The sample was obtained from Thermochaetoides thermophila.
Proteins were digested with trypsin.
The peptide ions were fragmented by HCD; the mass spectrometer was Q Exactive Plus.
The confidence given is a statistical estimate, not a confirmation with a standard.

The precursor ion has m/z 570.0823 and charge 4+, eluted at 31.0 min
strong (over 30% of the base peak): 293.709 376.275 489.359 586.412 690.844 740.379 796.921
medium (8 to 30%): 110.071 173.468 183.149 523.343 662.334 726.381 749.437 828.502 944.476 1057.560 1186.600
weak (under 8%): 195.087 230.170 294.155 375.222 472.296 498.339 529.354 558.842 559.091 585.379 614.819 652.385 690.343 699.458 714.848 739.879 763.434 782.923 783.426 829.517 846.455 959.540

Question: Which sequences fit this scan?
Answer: [+229.1629]-ELIEDDIEHGVLVPLK[+229.1629] (confidence 99%)

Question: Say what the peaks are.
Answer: 110.071 -> H immonium; 195.087 -> internal HG; 230.170 -> whole tag; 293.709 -> y3^2; 294.155 -> internal HGV; 376.275 -> y1; 472.296 -> b2; 489.359 -> y2; 585.379 -> b3; 586.412 -> y3; 662.334 -> b9^2; 690.844 -> b10^2; 740.379 -> b11^2; 796.921 -> b12^2; 846.455 -> b13^2; 944.476 -> b6; 1057.560 -> b7; 1186.600 -> b8
Another precursor seems to contribute: [+229.1629]-SLVLGEMPEFK[+229.1629] (3+, m/z 569.99): 523.343 -> y2; 529.354 -> b3; 652.385 -> y3; 699.458 -> b5; 749.437 -> y4; 828.502 -> b6; 959.540 -> b7